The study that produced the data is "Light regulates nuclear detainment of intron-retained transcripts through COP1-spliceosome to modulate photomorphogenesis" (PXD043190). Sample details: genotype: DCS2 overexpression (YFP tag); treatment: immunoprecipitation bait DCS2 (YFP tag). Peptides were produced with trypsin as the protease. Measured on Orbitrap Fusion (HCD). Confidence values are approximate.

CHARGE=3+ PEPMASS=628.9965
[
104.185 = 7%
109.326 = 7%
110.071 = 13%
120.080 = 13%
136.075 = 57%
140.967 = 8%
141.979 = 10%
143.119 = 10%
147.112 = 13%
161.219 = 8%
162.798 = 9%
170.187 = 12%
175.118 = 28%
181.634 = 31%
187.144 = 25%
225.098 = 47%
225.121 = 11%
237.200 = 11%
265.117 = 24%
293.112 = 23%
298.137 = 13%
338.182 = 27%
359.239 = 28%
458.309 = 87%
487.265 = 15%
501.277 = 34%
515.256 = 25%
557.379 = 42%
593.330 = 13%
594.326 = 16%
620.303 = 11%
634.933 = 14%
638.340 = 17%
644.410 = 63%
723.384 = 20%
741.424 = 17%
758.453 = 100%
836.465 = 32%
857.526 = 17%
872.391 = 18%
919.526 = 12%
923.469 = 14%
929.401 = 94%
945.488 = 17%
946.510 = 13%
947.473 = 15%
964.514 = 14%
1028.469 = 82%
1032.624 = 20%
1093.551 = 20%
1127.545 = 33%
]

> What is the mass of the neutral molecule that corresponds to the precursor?
From (m/z − 1.00728) × 3 we get 1883.968 Da.

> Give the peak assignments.
y1 (175.118), y3 (359.239), y4 (458.309), y5 (557.379), y6 (644.410), y7 (758.453), y8 (857.526), b4 (515.256), b8 (929.401), b9 (1028.469), b10 (1127.545), y7-NH3 (741.424), a2 (187.144), a4 (487.265), imm H (110.071), imm Y (136.075)

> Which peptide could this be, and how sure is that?
TIYHPSDDVVNSVVIAR (99%)

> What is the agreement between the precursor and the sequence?
theoretical_mz=628.9987; error=-3.4 ppm.